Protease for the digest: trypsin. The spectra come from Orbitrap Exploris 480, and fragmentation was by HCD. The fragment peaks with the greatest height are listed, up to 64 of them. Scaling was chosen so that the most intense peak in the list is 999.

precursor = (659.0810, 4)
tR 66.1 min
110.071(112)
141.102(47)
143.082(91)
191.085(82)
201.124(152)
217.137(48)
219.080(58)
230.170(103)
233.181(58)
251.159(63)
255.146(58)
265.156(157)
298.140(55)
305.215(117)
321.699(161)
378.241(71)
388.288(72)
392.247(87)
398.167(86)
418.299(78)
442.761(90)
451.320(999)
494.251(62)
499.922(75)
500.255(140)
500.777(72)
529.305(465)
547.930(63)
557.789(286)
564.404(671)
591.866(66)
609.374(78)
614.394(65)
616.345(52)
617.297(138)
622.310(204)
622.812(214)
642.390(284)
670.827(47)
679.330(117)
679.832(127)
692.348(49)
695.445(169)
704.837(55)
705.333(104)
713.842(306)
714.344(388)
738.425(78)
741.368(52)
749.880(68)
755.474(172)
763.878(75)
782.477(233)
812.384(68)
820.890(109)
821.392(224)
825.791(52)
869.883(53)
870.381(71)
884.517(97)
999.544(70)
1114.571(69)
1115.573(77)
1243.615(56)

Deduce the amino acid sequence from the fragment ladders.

With m/z 659.0810 and charge 4+, the precursor has a neutral mass of 2632.295 Da.

y ladder as read from the C-terminus, with water plus a proton (19.018) as the base:
y1 451.320: +432.302 = K(+304.21)
y2 564.404: +113.084 = L/I
y3 695.445: +131.041 = M
y4 782.477: +87.032 = S
Delta (MH+ - last y): 1850.83 = a gap, left open

b ions: N-terminus first, starting mass one proton (1.007):
b1 392.247: +391.240 = S with the terminal +304.21
b2 529.305: +137.058 = H
b3 642.390: +113.085 = L/I
b4 755.474: +113.084 = L/I
b5 884.517: +129.043 = E
b6 999.544: +115.027 = D
b7 1114.571: +115.027 = D
b8 1243.615: +129.044 = E

Between the cleavages of b 1243.615 and y 782.477, by the precursor mass: 608.22 = a gap, left open

Combined: (tmtpro)-SHLLEDDE[gap 608.22]SMLK(tmtpro). These steps give only the mass of each gap. Each L may be isoleucine.

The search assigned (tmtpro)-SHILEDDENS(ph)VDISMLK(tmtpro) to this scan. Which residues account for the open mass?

608.22 Da is NS(ph)VDI, whose residues add up to 608.221.
The whole peptide comes to 2632.295 Da, against 2632.295 measured.

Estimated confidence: confident
Interpreted peaks:
110.071: H immonium
191.085: int(SM-CO)
201.124: int(IS)
219.080: int(SM)
265.156: b2++
305.215: intact tag
321.699: b3++
378.241: b4++
392.247: b1
442.761: b5++
451.320: y1
529.305: b2
557.789: b7++
564.404: y2
614.394: a3
622.310: b8++
622.812: b8++ 13C
642.390: b3
679.330: b9++
679.832: b9++ 13C
695.445: y3
713.842: b10-H3PO4++
714.344: b10-H3PO4++ 13C
755.474: b4
782.477: y4
820.890: b12-H3PO4++
869.883: b12++
870.381: b12++ 13C
884.517: b5
999.544: b6
1114.571: b7
1115.573: b7 13C
1243.615: b8